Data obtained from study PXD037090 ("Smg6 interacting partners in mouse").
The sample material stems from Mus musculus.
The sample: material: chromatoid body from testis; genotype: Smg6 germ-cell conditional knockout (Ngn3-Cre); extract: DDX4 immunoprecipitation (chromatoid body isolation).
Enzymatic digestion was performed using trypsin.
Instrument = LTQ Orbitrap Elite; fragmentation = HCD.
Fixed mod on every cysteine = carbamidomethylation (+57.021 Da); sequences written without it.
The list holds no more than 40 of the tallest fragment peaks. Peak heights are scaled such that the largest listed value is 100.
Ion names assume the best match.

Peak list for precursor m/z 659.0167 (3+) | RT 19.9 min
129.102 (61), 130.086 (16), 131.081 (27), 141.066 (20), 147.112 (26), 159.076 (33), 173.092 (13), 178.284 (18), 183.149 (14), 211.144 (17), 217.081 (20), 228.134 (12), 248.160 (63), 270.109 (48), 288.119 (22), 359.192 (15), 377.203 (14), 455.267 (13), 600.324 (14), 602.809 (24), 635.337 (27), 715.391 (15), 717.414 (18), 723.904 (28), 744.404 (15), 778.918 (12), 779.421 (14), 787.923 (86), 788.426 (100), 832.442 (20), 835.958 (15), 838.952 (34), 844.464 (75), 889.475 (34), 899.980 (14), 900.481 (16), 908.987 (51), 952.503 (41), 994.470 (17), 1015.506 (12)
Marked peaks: 129.102: y1-H2O, 130.086: y1-NH3, 131.081: a2, 141.066: b2-H2O, 147.112: y1, 159.076: b2, 217.081: int(SE), 228.134: int(LN), 248.160: y2, 270.109: b3-H2O, 288.119: b3, 359.192: y3-H2O, 377.203: y3, 635.337: y16+++, 717.414: y6, 744.404: y12++, 778.918: y13-H2O++, 779.421: y13-H2O++ isotope, 787.923: y13++, 788.426: y13++ isotope, 832.442: y7, 835.958: y14-NH3++, 844.464: y14++, 899.980: y15-H2O++, 900.481: y15-NH3++, 908.987: y15++, 952.503: y16++, 1015.506: b9
Potential peptides:
* ASELSERLEKDLNIETK [high, 99%]
PTMs: none | Molecular formula: C83H143N23O32 | Theoretical neutral mass: 1974.0269 Da | Precursor error: +0.7 ppm | Cleavages seen: 11 of 16 | Observed mass: 1974.028 Da